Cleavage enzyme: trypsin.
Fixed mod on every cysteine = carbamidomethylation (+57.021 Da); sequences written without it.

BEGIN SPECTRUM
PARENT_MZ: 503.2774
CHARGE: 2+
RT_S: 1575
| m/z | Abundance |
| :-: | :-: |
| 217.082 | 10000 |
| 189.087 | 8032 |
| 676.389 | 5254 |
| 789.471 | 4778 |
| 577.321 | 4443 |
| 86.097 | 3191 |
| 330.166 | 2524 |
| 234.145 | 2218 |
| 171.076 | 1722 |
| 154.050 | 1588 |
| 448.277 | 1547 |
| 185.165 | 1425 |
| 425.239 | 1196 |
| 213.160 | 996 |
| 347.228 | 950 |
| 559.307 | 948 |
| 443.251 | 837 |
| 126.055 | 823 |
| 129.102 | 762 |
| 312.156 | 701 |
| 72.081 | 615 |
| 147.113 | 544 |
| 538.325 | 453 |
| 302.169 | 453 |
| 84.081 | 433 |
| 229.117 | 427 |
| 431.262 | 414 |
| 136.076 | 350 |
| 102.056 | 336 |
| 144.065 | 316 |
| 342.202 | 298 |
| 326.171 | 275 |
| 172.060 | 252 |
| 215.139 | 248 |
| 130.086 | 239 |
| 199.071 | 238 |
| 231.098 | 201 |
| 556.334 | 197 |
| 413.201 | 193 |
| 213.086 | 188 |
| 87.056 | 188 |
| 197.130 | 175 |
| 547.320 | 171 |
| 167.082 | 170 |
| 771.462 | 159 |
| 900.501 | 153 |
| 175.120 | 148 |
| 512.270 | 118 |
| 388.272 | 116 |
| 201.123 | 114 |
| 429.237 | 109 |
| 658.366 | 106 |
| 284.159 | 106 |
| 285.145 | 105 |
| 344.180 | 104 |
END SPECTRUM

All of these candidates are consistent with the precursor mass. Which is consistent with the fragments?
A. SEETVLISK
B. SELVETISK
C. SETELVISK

The peptide is SELVETISK (B).

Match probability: 99%
Explained peaks:
72.081 immonium V
84.081 immonium K-NH3
86.097 immonium L/I
102.056 immonium E
129.102 y1-H2O
130.086 y1-NH3
147.113 y1
185.165 LV-CO internal
189.087 a2
197.130 TI-H2O internal
199.071 b2-H2O
201.123 IS internal
213.086 ET-H2O internal
213.160 LV internal
215.139 TI internal
217.082 b2
229.117 VE internal
231.098 ET internal
234.145 y2
302.169 a3
312.156 b3-H2O
326.171 ETI-H2O internal
330.166 b3
342.202 ELV internal
344.180 ETI internal
347.228 y3
429.237 b4
443.251 LVET internal
448.277 y4
559.307 y5-H2O
577.321 y5
676.389 y6
771.462 y7-H2O
789.471 y7
900.501 y8-H2O